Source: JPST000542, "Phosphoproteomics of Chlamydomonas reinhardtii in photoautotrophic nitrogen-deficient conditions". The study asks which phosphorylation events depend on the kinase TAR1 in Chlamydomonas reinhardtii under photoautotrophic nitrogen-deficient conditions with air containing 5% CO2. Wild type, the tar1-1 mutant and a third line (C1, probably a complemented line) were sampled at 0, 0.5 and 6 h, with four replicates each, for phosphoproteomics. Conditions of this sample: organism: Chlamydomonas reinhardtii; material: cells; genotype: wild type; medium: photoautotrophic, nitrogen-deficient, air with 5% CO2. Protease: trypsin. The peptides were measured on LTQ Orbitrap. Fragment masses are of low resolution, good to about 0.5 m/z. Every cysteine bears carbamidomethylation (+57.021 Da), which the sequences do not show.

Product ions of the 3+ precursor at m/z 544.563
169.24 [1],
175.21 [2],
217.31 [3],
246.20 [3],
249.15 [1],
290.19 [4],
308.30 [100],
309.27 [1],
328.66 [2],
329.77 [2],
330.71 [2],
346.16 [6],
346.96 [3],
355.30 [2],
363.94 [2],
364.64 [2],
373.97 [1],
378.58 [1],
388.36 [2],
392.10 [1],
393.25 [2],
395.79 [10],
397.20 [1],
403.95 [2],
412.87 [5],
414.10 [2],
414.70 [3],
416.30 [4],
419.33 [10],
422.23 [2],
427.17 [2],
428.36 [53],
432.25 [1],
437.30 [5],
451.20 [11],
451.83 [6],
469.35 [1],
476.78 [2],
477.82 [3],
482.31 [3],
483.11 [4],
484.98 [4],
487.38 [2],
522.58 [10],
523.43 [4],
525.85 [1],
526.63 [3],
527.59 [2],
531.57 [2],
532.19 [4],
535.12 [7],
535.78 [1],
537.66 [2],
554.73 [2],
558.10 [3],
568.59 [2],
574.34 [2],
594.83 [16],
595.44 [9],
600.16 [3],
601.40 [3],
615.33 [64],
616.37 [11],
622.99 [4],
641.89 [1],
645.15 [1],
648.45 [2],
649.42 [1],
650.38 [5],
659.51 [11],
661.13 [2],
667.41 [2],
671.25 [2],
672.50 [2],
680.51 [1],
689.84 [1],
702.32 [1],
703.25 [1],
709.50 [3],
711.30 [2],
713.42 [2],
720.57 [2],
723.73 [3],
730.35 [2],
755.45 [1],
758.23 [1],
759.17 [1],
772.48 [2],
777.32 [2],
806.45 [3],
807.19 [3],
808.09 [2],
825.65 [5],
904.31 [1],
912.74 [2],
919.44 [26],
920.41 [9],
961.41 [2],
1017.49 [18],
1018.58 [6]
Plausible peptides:
#1 S(ph)M(ox)EPHEPLPVEDR | 99%
Chemical formula: C65H103N18O27PS; Calculated monoisotopic mass: 1630.6698 Da; Share of listed intensity explained: 54%; Bond coverage: 8 of 12
Fragment ions: 175.21 = y1; 290.19 = y2; 419.33 = y3; 615.33 = y5; 308.30 = y5^2; 825.65 = y7; 477.82 = y8^2; 594.83 = y10^2; 659.51 = y11^2; 807.19 = b6; 1017.49 = b8; 217.31 = b2-H3PO4; 346.16 = b3-H3PO4; 709.50 = b6-H3PO4; 806.45 = b7-H3PO4; 403.95 = b7-H3PO4^2; 919.44 = b8-H3PO4; 622.99 = b11-H3PO4^2; 616.37 = y5 M+1; 808.09 = b6 M+1; 920.41 = b8-H3PO4 M+1; 1018.58 = b8 M+1